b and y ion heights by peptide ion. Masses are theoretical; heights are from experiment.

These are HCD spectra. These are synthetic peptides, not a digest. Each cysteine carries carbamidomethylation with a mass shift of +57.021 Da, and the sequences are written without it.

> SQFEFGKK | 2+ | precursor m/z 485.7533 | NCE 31
147.113 <26> [y1]
216.098 <67> [b2]
275.208 <4> [y2]
332.229 <10> [y3]
363.166 <5> [b3]
378.208 <3> [y6²⁺]
442.237 <6> [y7²⁺]
479.298 <19> [y4]
492.209 <2> [b4]
608.340 <20> [y5]
755.409 <100> [y6]

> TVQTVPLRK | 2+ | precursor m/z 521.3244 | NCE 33
147.113 <5> [y1]
201.123 <30> [b2]
257.179 <11> [y4²⁺]
303.214 <3> [y2]
306.713 <2> [y5²⁺]
329.182 <14> [b3]
357.237 <1> [y6²⁺]
416.298 <3> [y3]
421.266 <16> [y7²⁺]
430.230 <6> [b4]
448.272 <1> [b8²⁺]
470.801 <4> [y8²⁺]
513.351 <100> [y4]
529.298 <1> [b5]
612.419 <28> [y5]
713.467 <66> [y6]
841.525 <73> [y7]
895.536 <1> [b8]
940.594 <1> [y8]

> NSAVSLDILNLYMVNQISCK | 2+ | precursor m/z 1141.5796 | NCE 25
147.113 <13> [y1]
273.119 <100> [b3]
307.143 <12> [y2]
372.188 <49> [b4]
394.175 <89> [y3]
507.260 <14> [y4]
687.331 <58> [b7]
749.361 <99> [y6]
800.415 <23> [b8]
848.429 <22> [y7]
913.499 <27> [b9]
979.470 <82> [y8]
1140.626 <21> [b11]
1255.617 <18> [y10]
1369.660 <64> [y11]
1482.744 <54> [y12]

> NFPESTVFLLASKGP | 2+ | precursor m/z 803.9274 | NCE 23
116.071 <2> [y1]
173.092 <12> [y2]
262.119 <22> [b2]
301.187 <4> [y3]
359.171 <5> [b3]
388.219 <11> [y4]
459.256 <13> [y5]
572.340 <8> [y6]
673.372 <100> [y13²⁺]
685.424 <7> [y7]
746.906 <6> [y14²⁺]
832.493 <16> [y8]
1119.641 <4> [y11]
1248.683 <5> [y12]
1345.736 <44> [y13]

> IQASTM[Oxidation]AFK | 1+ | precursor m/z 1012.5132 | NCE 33
147.113 <17> [y1]
242.150 <100> [b2]
294.181 <60> [y2]
313.187 <84> [b3]
365.218 <70> [y3]
400.219 <17> [b4]
501.267 <13> [b5]
512.254 <64> [y4]
613.301 <41> [y5]
648.302 <16> [b6]
700.333 <50> [y6]
719.339 <25> [b7]
771.371 <56> [y7]
866.408 <6> [b8]
899.429 <16> [y8]

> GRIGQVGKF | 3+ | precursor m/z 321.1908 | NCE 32
166.086 <28> [y1]
214.130 <100> [b2]
294.181 <27> [y2]
327.214 <17> [b3]
351.203 <47> [y3]
384.235 <53> [b4]
450.271 <15> [y4]
512.294 <40> [b5]

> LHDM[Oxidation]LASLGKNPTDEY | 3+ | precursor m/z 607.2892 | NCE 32
182.081 <100> [y1]
251.150 <35> [b2]
257.110 <6> [b4²⁺]
311.124 <4> [y2]
313.652 <5> [b5²⁺]
349.171 <5> [b6²⁺]
366.177 <14> [b3]
392.687 <9> [b7²⁺]
426.151 <2> [y3]
513.213 <35> [b4]
518.751 <1> [y9²⁺]
541.787 <2> [b10²⁺]
598.808 <14> [b11²⁺]
624.251 <21> [y5]
626.297 <44> [b5]
647.335 <5> [b12²⁺]
697.334 <27> [b6]
697.858 <6> [b13²⁺]
738.294 <4> [y6]
755.372 <15> [b14²⁺]
784.366 <28> [b7]
785.359 <7> [y14²⁺]
819.893 <9> [b15²⁺]
866.389 <4> [y7]
897.450 <7> [b8]
923.411 <29> [y8]
954.471 <6> [b9]
1036.495 <4> [y9]
1082.566 <3> [b10]
1123.527 <7> [y10]
1196.609 <3> [b11]